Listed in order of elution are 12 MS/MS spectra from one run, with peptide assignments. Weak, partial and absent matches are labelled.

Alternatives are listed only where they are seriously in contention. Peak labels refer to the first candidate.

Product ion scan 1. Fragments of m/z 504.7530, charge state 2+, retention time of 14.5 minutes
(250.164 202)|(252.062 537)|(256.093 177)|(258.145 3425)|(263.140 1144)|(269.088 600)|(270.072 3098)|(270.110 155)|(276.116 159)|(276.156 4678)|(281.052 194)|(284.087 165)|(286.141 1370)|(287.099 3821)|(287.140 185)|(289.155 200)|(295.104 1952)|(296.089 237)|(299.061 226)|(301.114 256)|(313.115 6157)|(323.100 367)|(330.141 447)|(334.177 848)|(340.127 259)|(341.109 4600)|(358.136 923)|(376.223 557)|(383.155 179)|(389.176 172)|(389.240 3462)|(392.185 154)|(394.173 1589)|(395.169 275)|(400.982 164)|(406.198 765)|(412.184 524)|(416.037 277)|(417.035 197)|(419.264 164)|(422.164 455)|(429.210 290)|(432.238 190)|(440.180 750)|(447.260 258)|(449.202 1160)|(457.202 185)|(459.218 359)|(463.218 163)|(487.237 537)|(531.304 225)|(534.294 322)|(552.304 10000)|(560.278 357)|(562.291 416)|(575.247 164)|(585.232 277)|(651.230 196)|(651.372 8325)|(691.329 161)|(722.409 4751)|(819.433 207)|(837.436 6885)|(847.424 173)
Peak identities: 258.145 is y2-H2O | 263.140 is VY internal | 269.088 is b3-H2O | 270.072 is b3-NH3 | 276.156 is y2 | 286.141 is DAV internal | 287.099 is b3 | 301.114 is NDA internal | 330.141 is a4 | 334.177 is AVY internal | 340.127 is b4-H2O | 341.109 is b4-NH3 | 358.136 is b4 | 376.223 is VYI internal | 389.240 is y3 | 406.198 is YIE internal | 429.210 is a5 | 440.180 is b5-NH3 | 447.260 is AVYI internal | 449.202 is DAVY internal | 457.202 is b5 | 534.294 is y4-H2O | 552.304 is y4 | 651.372 is y5 | 722.409 is y6 | 819.433 is y7-H2O | 837.436 is y7
Interpretation: GNDAVYIEK, confident
Modifications: none; Specificity: one end was not made by the enzyme

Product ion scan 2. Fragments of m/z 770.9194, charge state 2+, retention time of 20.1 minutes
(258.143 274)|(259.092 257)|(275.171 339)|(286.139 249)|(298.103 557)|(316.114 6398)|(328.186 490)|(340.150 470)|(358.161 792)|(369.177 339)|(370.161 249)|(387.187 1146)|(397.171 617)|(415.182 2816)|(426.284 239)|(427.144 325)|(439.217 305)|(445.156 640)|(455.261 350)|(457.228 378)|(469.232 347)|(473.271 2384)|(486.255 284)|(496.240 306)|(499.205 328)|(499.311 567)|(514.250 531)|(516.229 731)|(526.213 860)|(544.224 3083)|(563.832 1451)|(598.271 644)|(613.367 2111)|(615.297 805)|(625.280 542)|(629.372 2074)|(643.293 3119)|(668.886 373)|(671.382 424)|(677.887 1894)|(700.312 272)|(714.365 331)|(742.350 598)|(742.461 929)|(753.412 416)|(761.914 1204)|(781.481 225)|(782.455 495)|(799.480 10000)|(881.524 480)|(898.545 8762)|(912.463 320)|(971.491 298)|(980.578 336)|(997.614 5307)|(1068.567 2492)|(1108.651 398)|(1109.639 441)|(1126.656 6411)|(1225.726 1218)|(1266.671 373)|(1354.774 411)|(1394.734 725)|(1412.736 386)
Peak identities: 258.143 is y2-NH3 | 259.092 is EE internal | 275.171 is y2 | 298.103 is b3-H2O | 316.114 is b3 | 328.186 is VEV internal | 340.150 is EEV-H2O internal | 358.161 is EEV internal | 387.187 is a4 | 397.171 is b4-H2O | 415.182 is b4 | 426.284 is VGLR internal | 455.261 is y4-H2O | 457.228 is EVEV internal | 473.271 is y4 | 499.311 is y9²⁺ | 516.229 is a5 | 526.213 is b5-H2O | 544.224 is b5 | 563.832 is y10²⁺ | 613.367 is y11²⁺ | 615.297 is a6 | 625.280 is b6-H2O | 629.372 is y5 | 643.293 is b6 | 668.886 is y12-H2O²⁺ | 677.887 is y12²⁺ | 742.461 is y6 | 761.914 is parent-H2O²⁺ | 782.455 is y7-NH3 | 799.480 is y7 | 881.524 is y8-NH3 | 898.545 is y8 | 912.463 is b9 | 997.614 is y9 | 1068.567 is b10 | 1108.651 is y10-H2O | 1109.639 is y10-NH3 | 1126.656 is y10 | 1225.726 is y11 | 1266.671 is b12 | 1354.774 is y12 | 1394.734 is b13
Interpretation: GEEVEVVGLRPTQK, confident
Modifications: none; Specificity: one end was not made by the enzyme

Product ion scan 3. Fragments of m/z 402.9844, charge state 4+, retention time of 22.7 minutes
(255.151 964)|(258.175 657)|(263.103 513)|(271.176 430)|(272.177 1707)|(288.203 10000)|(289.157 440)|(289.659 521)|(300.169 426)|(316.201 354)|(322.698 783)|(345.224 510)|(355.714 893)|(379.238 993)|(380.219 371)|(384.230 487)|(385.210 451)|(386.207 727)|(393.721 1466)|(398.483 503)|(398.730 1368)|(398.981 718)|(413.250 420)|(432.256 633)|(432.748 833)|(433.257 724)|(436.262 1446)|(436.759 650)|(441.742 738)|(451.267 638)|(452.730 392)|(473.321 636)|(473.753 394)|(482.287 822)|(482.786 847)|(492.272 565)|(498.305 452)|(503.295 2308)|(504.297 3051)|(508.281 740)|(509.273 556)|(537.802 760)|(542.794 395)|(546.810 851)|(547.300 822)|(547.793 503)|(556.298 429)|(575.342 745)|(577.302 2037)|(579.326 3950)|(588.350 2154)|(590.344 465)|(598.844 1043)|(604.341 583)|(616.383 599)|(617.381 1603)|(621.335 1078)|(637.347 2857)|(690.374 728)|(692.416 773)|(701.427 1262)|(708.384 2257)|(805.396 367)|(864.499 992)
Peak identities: 258.175 is y4²⁺ | 272.177 is a3 | 300.169 is b3 | 322.698 is y5²⁺ | 379.238 is y6²⁺ | 398.483 is parent-H2O⁴⁺ | 398.730 is parent-NH3⁴⁺ | 398.981 is parent-NH3⁴⁺ 13C | 413.250 is b4 | 436.262 is y7²⁺ | 492.272 is y8-NH3²⁺ | 547.793 is b10²⁺ | 598.844 is y10²⁺
Interpretation: GKNLLT(-18.01)ENIEALRR, unlikely; alternatively GKNLLTE(-18.01)NIEALRR, unlikely
These differ only in where the modification sits.

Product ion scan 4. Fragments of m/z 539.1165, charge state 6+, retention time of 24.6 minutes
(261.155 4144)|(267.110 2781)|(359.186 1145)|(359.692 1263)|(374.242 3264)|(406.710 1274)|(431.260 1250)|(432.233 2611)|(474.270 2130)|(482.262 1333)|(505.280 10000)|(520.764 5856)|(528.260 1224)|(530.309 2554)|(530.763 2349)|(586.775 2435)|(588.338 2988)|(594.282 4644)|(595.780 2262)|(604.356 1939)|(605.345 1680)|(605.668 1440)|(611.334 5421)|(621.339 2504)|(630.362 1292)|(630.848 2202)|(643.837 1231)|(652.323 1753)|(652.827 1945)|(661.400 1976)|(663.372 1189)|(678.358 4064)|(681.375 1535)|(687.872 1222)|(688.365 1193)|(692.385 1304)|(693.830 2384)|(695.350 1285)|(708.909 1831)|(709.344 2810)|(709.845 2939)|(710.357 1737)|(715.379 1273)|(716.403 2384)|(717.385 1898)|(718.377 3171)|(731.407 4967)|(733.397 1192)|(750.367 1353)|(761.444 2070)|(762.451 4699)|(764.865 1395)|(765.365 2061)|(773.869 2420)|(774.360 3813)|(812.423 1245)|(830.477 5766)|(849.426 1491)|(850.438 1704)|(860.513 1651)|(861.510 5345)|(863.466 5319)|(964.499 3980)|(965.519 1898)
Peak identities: 406.710 is b7²⁺ | 482.262 is y8²⁺ | 520.764 is b9²⁺ | 594.282 is b10²⁺ | 611.334 is y16³⁺ | 630.848 is y11²⁺ | 663.372 is y5 | 681.375 is y18³⁺ | 687.872 is y12²⁺ | 718.377 is b19³⁺ | 812.423 is b7
Interpretation: MENRPLALDM(+15.99)PLSELKNPSIATQHTLHR with an M+1 precursor, likely

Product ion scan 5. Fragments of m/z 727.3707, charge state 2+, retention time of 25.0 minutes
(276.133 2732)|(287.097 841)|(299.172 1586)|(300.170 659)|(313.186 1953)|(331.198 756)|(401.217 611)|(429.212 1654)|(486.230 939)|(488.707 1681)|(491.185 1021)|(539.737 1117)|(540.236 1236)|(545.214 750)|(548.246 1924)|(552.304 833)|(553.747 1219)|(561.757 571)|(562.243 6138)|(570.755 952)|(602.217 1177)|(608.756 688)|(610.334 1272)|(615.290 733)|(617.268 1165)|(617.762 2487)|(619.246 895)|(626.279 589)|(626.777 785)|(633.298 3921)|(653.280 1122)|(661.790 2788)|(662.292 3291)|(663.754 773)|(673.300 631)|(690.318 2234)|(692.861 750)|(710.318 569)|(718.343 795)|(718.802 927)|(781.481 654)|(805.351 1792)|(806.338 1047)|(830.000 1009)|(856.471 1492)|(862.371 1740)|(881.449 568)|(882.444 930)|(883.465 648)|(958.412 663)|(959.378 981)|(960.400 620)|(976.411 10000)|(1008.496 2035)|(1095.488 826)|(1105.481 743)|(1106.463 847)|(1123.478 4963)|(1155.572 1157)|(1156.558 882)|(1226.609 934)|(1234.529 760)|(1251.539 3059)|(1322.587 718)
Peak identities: 299.172 is b3 | 429.212 is b4-NH3 | 552.304 is y4 | 1008.496 is y9 | 1155.572 is y10 | 1226.609 is y11
Interpretation: LNAFGNDAVYIEK, likely

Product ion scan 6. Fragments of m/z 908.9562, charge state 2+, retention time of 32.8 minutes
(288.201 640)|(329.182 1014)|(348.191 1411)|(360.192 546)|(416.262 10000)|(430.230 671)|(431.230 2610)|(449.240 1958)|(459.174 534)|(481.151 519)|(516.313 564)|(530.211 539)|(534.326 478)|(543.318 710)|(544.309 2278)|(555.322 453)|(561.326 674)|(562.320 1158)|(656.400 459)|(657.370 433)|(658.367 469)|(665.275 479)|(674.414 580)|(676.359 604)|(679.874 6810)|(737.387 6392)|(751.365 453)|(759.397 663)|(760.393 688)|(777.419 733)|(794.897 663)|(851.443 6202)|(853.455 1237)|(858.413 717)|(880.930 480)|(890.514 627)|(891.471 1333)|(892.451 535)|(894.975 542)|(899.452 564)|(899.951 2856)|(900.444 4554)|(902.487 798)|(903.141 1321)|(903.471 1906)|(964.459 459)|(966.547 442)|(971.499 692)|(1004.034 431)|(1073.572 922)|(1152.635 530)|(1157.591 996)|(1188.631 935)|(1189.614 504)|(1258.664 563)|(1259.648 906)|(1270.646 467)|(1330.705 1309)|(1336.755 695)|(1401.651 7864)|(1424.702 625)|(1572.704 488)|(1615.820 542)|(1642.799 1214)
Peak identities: -
Interpretation: no reliable match

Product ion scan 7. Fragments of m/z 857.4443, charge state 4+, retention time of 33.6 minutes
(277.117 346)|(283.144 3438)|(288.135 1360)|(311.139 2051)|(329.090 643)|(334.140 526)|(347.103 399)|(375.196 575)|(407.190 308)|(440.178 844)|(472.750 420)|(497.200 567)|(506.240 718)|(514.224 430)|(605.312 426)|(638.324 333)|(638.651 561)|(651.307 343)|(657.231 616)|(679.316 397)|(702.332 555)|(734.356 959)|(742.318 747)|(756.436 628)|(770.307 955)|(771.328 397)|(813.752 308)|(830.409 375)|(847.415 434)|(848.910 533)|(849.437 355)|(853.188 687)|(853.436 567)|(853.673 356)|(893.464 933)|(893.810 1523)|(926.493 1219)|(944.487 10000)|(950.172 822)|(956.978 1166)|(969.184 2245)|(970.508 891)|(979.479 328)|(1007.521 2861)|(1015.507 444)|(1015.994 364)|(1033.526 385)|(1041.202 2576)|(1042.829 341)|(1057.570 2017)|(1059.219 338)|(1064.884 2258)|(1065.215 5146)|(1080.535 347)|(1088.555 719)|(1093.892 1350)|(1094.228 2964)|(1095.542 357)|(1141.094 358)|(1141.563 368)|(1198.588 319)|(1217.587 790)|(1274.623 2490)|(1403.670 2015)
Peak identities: 288.135 is b3-H2O | 407.190 is b4 | 756.436 is y7 | 853.188 is parent-NH3⁴⁺ | 853.436 is parent-NH3⁴⁺ 13C | 893.464 is y24³⁺ | 926.493 is y25³⁺ | 950.172 is y26³⁺ | 956.978 is y17²⁺ | 969.184 is y27³⁺ | 1007.521 is y28³⁺ | 1041.202 is y29³⁺ | 1064.884 is y30³⁺ | 1065.215 is y30³⁺ 13C | 1093.892 is y31³⁺ | 1094.228 is y31³⁺ 13C
Interpretation: FSATDGAVLQRPATVPLQTFAAEYNPNTGVLR with a sodium ion in place of a proton (+21.982 Da) (unlocalised), possible

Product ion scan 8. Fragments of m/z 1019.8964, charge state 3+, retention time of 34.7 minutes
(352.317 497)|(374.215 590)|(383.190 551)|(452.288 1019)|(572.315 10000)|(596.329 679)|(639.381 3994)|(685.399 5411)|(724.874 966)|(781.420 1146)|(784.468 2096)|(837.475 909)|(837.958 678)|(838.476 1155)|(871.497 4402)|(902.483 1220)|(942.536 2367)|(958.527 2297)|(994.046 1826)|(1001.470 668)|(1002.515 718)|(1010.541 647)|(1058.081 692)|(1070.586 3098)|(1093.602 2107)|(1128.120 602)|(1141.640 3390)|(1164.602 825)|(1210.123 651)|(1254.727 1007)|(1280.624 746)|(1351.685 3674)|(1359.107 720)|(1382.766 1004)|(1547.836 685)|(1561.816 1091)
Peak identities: 374.215 is y3 | 383.190 is PTPS internal | 452.288 is PILQ internal | 572.315 is y5 | 639.381 is b7 | 685.399 is y6 | 724.874 is b16²⁺ | 781.420 is b17²⁺ | 784.468 is y7 | 837.475 is b9 | 837.958 is b18²⁺ | 838.476 is b9 13C | 871.497 is y8 | 942.536 is y9 | 958.527 is b20²⁺ | 994.046 is b21²⁺ | 1058.081 is b22²⁺ | 1070.586 is y10 | 1093.602 is b23²⁺ | 1128.120 is b24-H2O²⁺ | 1141.640 is y11 | 1254.727 is y12 | 1351.685 is b15 | 1382.766 is y13 | 1561.816 is b17
Interpretation: KGASPVVPTPSGDSAPILQLAQASVIPTAQR with an M+1 precursor, confident
Modifications: none

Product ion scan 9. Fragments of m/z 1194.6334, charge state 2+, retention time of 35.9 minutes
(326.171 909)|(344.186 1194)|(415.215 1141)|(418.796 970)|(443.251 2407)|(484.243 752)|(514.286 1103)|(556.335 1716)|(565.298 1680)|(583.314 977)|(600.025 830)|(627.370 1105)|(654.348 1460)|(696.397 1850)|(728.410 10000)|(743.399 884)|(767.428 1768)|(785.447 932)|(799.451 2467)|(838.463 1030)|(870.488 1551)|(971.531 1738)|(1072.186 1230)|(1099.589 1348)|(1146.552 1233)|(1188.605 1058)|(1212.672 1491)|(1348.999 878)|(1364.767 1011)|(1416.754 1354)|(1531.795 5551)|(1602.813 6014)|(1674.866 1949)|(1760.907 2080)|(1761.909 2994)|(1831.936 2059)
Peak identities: 443.251 is b4 | 556.335 is b5 | 627.370 is b6 | 696.397 is b7-H2O | 728.410 is y6 | 767.428 is b8-H2O | 785.447 is b8 | 799.451 is y7 | 838.463 is b9-H2O | 870.488 is y8 | 971.531 is y9 | 1099.589 is y10 | 1212.672 is y11 | 1416.754 is b14 | 1531.795 is y14 | 1602.813 is y15 | 1760.907 is y17 | 1761.909 is y17 13C | 1831.936 is y18
Interpretation: VITEIASAAN(+0.98)GFLQTAAPWAQVK with an M+1 precursor, probable
Modifications: deamidation on N10

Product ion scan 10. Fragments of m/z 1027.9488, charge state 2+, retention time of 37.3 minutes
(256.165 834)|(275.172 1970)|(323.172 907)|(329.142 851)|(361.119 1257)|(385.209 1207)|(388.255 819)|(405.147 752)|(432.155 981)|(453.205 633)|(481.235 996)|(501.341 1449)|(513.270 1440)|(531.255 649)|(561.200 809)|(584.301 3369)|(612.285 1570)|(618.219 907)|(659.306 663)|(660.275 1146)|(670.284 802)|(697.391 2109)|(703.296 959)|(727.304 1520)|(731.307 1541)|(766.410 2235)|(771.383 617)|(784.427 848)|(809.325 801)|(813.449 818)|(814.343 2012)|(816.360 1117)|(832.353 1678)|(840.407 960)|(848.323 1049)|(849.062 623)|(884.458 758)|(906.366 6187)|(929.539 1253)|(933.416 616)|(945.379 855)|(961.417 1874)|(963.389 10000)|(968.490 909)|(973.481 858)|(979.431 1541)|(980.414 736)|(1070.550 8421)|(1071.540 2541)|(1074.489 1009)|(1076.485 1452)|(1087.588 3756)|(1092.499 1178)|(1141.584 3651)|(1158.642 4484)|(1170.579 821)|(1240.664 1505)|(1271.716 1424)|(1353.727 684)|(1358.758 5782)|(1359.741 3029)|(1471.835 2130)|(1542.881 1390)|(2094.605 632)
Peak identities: 323.172 is GPPA internal | 361.119 is b3 | 405.147 is SAMD internal | 432.155 is b4 | 561.200 is b5 | 618.219 is b6 | 731.307 is b7 | 809.325 is y8 | 814.343 is b8-H2O | 832.353 is b8 | 906.366 is y9 | 945.379 is y10-H2O | 961.417 is b9-H2O | 963.389 is y10 | 979.431 is b9 | 1074.489 is b10-H2O | 1076.485 is y11 | 1092.499 is b10
Interpretation: AC(+57.02)EAEGLTFIGPPASAMDSM, confident
Modifications: carbamidomethylation on C2; Specificity: one end was not made by the enzyme

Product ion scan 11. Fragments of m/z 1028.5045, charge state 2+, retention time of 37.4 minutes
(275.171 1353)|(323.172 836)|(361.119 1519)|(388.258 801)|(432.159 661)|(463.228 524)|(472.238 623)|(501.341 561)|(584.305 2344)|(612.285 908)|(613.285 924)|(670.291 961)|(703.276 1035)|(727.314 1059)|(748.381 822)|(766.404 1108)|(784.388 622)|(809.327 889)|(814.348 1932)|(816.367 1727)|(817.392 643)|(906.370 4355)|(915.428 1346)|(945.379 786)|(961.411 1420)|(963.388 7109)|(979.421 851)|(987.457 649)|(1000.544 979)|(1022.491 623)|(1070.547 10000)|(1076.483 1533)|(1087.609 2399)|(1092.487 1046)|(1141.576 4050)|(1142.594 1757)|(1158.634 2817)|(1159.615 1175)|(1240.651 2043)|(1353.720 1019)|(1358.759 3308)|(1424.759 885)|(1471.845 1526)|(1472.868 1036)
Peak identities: 323.172 is APPG internal | 703.276 is b7 | 748.381 is y6 | 816.367 is b8 | 915.428 is b9 | 1070.547 is y10 | 1141.576 is y11 | 1240.651 is y12 | 1353.720 is y13 | 1424.759 is y14
Interpretation: N(+0.98)GSGWEALVAPPGAPMPFTR, likely

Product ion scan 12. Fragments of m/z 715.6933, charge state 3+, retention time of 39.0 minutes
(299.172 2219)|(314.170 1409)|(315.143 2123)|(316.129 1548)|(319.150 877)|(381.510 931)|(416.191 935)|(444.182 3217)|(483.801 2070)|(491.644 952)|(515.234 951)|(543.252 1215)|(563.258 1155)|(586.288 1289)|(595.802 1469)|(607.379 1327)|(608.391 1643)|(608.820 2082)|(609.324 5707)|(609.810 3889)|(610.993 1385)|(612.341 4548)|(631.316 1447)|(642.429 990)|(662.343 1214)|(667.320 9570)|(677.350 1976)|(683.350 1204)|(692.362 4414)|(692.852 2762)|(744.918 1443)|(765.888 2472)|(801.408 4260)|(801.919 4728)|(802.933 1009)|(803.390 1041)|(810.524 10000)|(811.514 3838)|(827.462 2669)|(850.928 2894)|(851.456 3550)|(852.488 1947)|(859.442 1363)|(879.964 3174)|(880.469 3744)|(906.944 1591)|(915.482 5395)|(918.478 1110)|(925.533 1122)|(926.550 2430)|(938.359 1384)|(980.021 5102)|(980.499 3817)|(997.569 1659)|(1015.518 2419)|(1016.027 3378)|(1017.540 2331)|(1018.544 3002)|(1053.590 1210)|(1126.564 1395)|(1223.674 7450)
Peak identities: 315.143 is b3 | 416.191 is a4 | 444.182 is b4 | 543.252 is b5 | 612.341 is y11²⁺ | 683.350 is y12-H2O²⁺ | 692.362 is y12²⁺ | 765.888 is y13²⁺ | 801.408 is y14²⁺ | 827.462 is y7 | 850.928 is y15²⁺ | 906.944 is y16-NH3²⁺ | 915.482 is y16²⁺ | 926.550 is y8 | 997.569 is y9 | 1223.674 is y11
Interpretation: AGWEVAFC(+57.02)PEAVITHLTSR with an M+1 precursor, confident
Modifications: carbamidomethylation on C8

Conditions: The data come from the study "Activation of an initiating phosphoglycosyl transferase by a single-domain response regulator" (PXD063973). The origin of the sample is Myxococcus xanthus DK 1622. Cells grown exponentially in 1% CTT broth; whole-cell SLS lysis, trypsin digest and DIA, or biotin labelling, streptavidin pull-down and on-bead digest with DDA; nanoLC C18, Orbitrap Exploris 480, HCD. Sample conditions: strain: DK1622 background; material: cells. Protease used: trypsin. Spectra were acquired by HCD fragmentation; the instrument was Orbitrap Exploris 480.